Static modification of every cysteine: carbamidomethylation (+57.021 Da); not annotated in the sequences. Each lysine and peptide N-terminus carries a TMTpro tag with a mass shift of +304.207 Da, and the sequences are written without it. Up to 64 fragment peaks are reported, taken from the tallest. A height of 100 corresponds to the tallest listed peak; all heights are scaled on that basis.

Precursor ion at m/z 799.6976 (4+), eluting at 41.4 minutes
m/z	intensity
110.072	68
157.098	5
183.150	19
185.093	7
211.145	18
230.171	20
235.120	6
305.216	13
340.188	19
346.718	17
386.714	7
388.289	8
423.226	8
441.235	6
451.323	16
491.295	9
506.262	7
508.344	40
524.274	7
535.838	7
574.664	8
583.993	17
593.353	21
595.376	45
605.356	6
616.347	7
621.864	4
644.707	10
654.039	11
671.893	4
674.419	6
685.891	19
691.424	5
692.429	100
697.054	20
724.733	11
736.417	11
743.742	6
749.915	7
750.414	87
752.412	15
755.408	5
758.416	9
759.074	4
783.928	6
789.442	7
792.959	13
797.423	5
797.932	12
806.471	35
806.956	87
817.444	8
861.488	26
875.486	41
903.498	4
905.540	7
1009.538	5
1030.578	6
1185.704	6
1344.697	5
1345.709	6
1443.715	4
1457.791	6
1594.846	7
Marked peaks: 451.323 = y1, 508.344 = y2, 595.376 = y3, 692.429 = y4, 346.718 = y4(2+), 806.471 = y5, 905.540 = y6, 491.295 = b1, 535.838 = b3(2+), 1185.704 = b4, 593.353 = b4(2+), 621.864 = b5(2+), 685.891 = b6(2+), 750.414 = b7(2+), 806.956 = b8(2+), 875.486 = b9(2+), 583.993 = b9(3+), 616.347 = b10(3+), 654.039 = b11(3+), 697.054 = b12(3+), 674.419 = y4-H2O, 789.442 = y5-NH3, 783.928 = y12-NH3(2+), 157.098 = PS-CO internal, 183.150 = PL-CO internal, 185.093 = PS internal, 211.145 = PL internal, 235.120 = HP internal, 340.188 = PLE internal, 441.235 = PLET internal, 605.356 = KDG internal, 110.072 = immonium H, 305.216 = intact tag
Peptide call: WFKDGQELHPLETTVNPSGK
Estimated confidence: 99%
Modifications: only the fixed ones
Elemental formula: C127[13C]21H230N30[15N]6O41
Calculated monoisotopic mass: 3194.7546 Da
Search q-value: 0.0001
Order not shown by the fragments: F2-K3

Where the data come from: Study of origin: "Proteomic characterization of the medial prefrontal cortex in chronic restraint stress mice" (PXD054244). Taxonomy: Mus musculus. Medial prefrontal cortex lysed in SDS buffer with protease inhibitors, reduced with DTT, alkylated with iodoacetamide, acetone precipitated, digested, TMT labelled; LC-MS/MS on Orbitrap Fusion Lumos. The sample: material: medial prefrontal cortex. Cleavage enzyme: trypsin. Analysis was carried out on Orbitrap Fusion Lumos.